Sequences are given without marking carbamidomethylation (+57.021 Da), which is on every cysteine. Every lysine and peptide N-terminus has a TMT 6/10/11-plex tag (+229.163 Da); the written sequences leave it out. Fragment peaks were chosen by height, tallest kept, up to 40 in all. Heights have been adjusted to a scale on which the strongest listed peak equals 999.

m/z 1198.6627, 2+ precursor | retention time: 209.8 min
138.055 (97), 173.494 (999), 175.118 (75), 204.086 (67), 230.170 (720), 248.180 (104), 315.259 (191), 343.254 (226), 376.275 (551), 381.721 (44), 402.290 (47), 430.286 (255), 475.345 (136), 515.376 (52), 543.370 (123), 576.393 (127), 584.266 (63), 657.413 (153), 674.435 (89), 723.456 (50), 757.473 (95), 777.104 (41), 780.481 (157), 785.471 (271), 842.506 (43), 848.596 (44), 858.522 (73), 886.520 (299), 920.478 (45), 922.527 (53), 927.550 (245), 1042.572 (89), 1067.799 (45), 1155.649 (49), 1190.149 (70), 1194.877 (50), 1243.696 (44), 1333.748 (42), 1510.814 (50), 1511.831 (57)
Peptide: ISINQTPGNSLDFGFTVK
Assignment confidence: firm, 99%
Lower-ranked matches: n/a
Molecular formula: C103[13C]8H176N24[15N]2O32 | Calculated monoisotopic mass: 2395.3153 Da | Error: -1.9 ppm | Explained intensity: 68% | Backbone bonds with an ion: 13 of 17 | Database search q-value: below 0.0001 | Measured neutral mass: 2395.311 Da
Fragment assignments:
* 230.170 = tag ion
* 315.259 = a1
* 343.254 = b1
* 376.275 = y1
* 402.290 = a2
* 430.286 = b2
* 475.345 = y2
* 515.376 = a3
* 543.370 = b3
* 576.393 = y3
* 584.266 = internal PGNSLD
* 657.413 = b4
* 723.456 = y4
* 757.473 = a5
* 780.481 = y5
* 785.471 = b5
* 858.522 = a6
* 886.520 = b6
* 927.550 = y6
* 1042.572 = y7
* 1190.149 = precursor-NH3++
* 1510.814 = y12
* 1511.831 = y12 13C

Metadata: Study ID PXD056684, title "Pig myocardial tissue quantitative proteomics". This one is from Sus scrofa domesticus. The proteins were cleaved with trypsin. Acquisition details: instrument Orbitrap Fusion, fragmentation HCD.